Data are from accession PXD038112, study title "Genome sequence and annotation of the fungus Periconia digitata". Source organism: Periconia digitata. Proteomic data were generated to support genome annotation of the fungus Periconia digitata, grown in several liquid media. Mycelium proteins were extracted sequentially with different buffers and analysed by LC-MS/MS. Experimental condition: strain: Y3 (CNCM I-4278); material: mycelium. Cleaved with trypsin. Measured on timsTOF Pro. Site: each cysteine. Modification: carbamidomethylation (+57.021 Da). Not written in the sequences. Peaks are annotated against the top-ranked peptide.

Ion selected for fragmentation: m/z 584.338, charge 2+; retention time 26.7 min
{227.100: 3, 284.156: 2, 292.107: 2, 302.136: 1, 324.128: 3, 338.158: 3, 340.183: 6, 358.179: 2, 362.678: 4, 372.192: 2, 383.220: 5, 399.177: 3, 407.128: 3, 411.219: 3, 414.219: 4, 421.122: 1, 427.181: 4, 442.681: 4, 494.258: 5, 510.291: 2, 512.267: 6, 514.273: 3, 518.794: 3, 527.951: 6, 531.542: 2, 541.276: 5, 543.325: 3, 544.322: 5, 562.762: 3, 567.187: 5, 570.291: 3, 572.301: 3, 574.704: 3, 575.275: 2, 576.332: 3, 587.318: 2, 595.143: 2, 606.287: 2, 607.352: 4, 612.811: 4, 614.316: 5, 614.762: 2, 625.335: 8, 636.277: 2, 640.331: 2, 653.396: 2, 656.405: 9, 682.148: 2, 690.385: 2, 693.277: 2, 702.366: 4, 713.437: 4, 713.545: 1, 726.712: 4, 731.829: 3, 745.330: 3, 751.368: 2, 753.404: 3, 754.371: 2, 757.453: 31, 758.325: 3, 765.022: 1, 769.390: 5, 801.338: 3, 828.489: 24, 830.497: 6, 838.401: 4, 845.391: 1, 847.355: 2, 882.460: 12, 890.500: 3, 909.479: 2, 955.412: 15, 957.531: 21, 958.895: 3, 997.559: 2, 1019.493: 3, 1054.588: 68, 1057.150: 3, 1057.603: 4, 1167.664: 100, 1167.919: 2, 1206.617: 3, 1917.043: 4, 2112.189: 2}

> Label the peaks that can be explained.
y5 at 543.325, y6 at 656.405, y7 at 757.453, y8 at 828.489, y9 at 957.531, y10 at 1054.588, b3 at 340.183, b4 at 411.219, b5 at 512.267, y10-18(2+) at 518.794, b5-18 at 494.258, b6-18 at 607.352, prec at 1167.664

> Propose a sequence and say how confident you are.
LPEATLTPGLR - 0.99

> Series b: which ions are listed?
b3, b4 and b5.

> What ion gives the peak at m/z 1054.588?
m/z 1054.588, ion y10, the last 10 residues (PEATLTPGLR), charge 1+.

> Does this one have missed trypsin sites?
No missed cleavages.